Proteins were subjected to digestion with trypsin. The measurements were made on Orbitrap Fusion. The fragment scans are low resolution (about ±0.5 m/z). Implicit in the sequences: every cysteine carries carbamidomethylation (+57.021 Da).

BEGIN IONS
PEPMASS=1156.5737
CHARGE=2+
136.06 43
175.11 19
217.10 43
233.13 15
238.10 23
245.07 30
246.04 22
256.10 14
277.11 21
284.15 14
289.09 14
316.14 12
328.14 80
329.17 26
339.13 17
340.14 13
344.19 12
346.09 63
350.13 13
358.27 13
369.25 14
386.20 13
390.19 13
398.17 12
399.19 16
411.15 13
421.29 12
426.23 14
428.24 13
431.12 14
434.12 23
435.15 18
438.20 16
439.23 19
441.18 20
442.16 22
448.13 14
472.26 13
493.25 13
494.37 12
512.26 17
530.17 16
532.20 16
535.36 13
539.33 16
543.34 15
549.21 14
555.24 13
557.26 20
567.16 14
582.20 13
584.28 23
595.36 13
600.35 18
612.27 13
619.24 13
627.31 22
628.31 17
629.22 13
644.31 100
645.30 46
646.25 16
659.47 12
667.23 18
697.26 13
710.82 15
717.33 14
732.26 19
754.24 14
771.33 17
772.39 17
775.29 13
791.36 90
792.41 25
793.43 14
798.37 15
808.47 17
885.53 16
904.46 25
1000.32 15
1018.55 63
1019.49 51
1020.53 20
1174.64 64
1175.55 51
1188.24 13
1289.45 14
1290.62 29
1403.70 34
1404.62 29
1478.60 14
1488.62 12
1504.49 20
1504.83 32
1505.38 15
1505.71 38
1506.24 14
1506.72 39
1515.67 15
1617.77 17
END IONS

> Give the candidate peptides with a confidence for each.
* GEYPFTITNDGVNIFPLGAMR 99%

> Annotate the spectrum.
{"imm(Y)": 136.06, "y1+": 175.11, "y2-NH3+": 289.09, "b3+": 350.13, "y4+": 434.12, "y6-NH3+": 627.31, "y6+": 644.31, "y6+ isotope": 645.30, "a6+": 667.23, "y7+": 791.36, "y7+ isotope": 792.41, "b7+": 808.47, "y8+": 904.46, "y9+": 1018.55, "y9+ isotope": 1019.49, "y11+": 1174.64, "y11+ isotope": 1175.55, "y13+": 1403.70, "y13+ isotope": 1404.62, "y14+": 1504.83, "y15+": 1617.77}

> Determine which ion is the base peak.
The identity of the m/z 644.31 peak is y6+: the last 6 residues (PLGAMR), charge 1+.

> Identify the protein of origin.
Circadian clock oscillator protein KaiC (kaiC, Q10Y24), residues 233 to 253.